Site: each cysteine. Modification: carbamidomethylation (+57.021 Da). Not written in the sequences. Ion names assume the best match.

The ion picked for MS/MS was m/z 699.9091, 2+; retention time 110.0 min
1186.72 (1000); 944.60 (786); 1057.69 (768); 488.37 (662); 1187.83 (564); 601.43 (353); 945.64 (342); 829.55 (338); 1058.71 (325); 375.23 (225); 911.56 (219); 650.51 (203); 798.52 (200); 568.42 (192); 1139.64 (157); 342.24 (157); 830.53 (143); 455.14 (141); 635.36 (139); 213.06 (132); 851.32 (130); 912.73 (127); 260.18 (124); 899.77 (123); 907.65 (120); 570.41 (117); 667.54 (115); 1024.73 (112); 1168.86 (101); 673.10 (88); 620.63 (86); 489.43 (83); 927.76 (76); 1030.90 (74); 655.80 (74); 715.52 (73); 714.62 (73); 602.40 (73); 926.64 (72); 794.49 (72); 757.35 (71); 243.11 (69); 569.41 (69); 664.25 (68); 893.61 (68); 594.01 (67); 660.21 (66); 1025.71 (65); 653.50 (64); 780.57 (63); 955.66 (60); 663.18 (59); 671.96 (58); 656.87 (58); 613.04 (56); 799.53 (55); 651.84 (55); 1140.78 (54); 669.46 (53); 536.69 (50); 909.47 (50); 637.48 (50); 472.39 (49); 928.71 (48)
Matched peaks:
260.18,y2 +IK
375.23,y3 +D
488.37,y4 +L
601.43,y5 +I
714.62,y6 +L
829.55,y7 +D
944.60,y8 +D
1057.69,y9 +L
1186.72,y10 +E
594.01,y10^2
650.51,y11^2 +L
213.06,b2 +VL
342.24,b3 +E
570.41,b5 +LD
798.52,b7 +DL
911.56,b8 +I
1024.73,b9 +L
1139.64,b10 +D
243.11,y2-17
926.64,y8-18
780.57,b7-18
893.61,b8-18
489.43,y4 M+1
602.40,y5 M+1
799.53,b7 M+1
830.53,y7 M+1
912.73,b8 M+1
945.64,y8 M+1
1025.71,b9 M+1
1058.71,y9 M+1
1140.78,b10 M+1
1187.83,y10 M+1
Plausible peptides:
1) VLELDDLILDIK (99%)
Mass error: +1.4 ppm; Share of listed intensity explained: 75%; Backbone bonds with an ion: 10 of 11; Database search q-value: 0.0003; Protein: Phenylalanine--tRNA ligase beta subunit (pheT, Q601U6); Residues: 154-165; Taxon: Mesomycoplasma hyopneumoniae; Residues whose order the peaks leave open: I11-K12

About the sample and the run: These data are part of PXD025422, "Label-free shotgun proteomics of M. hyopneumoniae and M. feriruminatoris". The study covers Mesomycoplasma hyopneumoniae 232 and Mycoplasma feriruminatoris. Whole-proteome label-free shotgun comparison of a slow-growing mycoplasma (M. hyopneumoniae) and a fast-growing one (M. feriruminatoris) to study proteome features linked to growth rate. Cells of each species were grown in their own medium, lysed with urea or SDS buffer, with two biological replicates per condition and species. The sample: strain: 232; material: cells; medium: Hayflick medium without glucose with 0.5% sodium pyruvate; time: 48 h growth. Proteins were subjected to digestion with trypsin. Instrument: LTQ Orbitrap Velos; fragmentation: CID. The fragment scans are low resolution (about ±0.5 m/z).